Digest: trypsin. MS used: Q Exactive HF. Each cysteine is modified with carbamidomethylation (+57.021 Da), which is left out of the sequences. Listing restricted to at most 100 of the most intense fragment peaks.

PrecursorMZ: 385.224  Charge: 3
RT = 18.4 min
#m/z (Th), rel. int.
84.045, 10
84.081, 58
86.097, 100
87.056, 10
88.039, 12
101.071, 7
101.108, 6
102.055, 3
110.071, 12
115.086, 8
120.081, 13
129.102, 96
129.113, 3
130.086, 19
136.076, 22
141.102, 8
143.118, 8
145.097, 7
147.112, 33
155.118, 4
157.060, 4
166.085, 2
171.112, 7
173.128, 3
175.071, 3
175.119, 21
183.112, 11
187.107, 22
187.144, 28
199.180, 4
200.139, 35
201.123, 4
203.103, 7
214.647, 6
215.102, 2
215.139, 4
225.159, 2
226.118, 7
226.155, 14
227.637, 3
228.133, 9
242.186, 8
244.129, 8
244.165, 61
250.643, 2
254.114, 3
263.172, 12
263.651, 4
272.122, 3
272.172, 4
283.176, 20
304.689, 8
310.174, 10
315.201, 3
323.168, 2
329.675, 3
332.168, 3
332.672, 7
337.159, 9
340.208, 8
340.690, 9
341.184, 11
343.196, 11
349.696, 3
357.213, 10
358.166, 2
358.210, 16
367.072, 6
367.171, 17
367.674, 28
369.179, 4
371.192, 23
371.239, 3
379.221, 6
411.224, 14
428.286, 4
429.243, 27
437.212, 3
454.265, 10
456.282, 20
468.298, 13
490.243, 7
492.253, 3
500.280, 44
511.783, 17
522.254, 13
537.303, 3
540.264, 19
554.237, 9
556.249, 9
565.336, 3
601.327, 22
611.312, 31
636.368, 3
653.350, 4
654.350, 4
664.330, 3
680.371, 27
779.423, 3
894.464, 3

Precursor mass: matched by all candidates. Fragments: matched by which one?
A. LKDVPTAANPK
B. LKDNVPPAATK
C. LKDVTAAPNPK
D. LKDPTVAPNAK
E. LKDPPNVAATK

Pick A, LKDVPTAANPK. The counts of b and y ions that match are 11 for A, 3 for B, 9 for C, 8 for D and 5 for E.

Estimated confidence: 99%
Marked peaks: y1 147.112, y2 244.165, y3 358.210, y4 429.243, y5 500.280, y5++ 250.643, y6 601.327, y7++ 349.696, b2 242.186, b3 357.213, b4 456.282, y1-H2O 129.102, y1-NH3 130.086, y2-H2O 226.155, y3-NH3 341.184, y7-H2O 680.371, y7-H2O++ 340.690, y9-H2O 894.464, y10-H2O++ 511.783, b2-NH3 225.159, b6-H2O 636.368, b8-NH3 779.423, a4 428.286, p-H2O+++ 379.221, TAA-H2O internal 226.118, TAA internal 244.129, KDV internal 343.196, imm(K-NH3) 84.081, imm(L/I) 86.097, imm(N) 87.056, imm(D) 88.039, imm(K) 101.108